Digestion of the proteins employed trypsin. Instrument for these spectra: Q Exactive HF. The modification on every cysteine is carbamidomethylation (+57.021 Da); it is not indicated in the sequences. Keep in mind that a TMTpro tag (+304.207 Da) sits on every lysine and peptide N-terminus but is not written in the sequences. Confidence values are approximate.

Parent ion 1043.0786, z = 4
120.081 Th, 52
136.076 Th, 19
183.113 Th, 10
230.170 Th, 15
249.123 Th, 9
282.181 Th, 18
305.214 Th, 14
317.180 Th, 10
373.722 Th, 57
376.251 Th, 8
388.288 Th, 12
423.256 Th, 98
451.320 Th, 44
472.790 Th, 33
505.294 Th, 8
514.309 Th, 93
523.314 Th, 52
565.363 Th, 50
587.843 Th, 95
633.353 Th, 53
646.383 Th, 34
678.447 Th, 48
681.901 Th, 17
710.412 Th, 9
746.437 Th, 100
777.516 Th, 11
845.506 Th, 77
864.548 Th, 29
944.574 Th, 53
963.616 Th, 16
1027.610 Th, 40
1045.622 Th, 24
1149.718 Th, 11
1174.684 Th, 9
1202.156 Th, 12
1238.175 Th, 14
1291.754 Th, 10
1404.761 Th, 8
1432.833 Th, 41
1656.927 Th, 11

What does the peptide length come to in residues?
Its length is 34 residues.

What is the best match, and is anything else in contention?
AEQLVVTFVAGYIAGVFCAIVSHPADSVVSVLNK
Conf.: 99%

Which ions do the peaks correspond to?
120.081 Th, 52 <imm(F)>
136.076 Th, 19 <imm(Y)>
183.113 Th, 10 <?>
230.170 Th, 15 <?>
249.123 Th, 9 <int. TF>
282.181 Th, 18 <?>
305.214 Th, 14 <cleaved tag>
317.180 Th, 10 <?>
373.722 Th, 57 <?>
376.251 Th, 8 <b1>
388.288 Th, 12 <?>
423.256 Th, 98 <?>
451.320 Th, 44 <y1>
472.790 Th, 33 <?>
505.294 Th, 8 <b2>
514.309 Th, 93 <?>
523.314 Th, 52 <?>
565.363 Th, 50 <y2>
587.843 Th, 95 <?>
633.353 Th, 53 <b3>
646.383 Th, 34 <?>
678.447 Th, 48 <y3>
681.901 Th, 17 <?>
710.412 Th, 9 <?>
746.437 Th, 100 <b4>
777.516 Th, 11 <y4>
845.506 Th, 77 <b5>
864.548 Th, 29 <y5>
944.574 Th, 53 <b6>
963.616 Th, 16 <y6>
1027.610 Th, 40 <b7-H2O>
1045.622 Th, 24 <b7>
1149.718 Th, 11 <y8>
1174.684 Th, 9 <b8-H2O>
1202.156 Th, 12 <y20²⁺>
1238.175 Th, 14 <?>
1291.754 Th, 10 <b9>
1404.761 Th, 8 <?>
1432.833 Th, 41 <y11>
1656.927 Th, 11 <y13>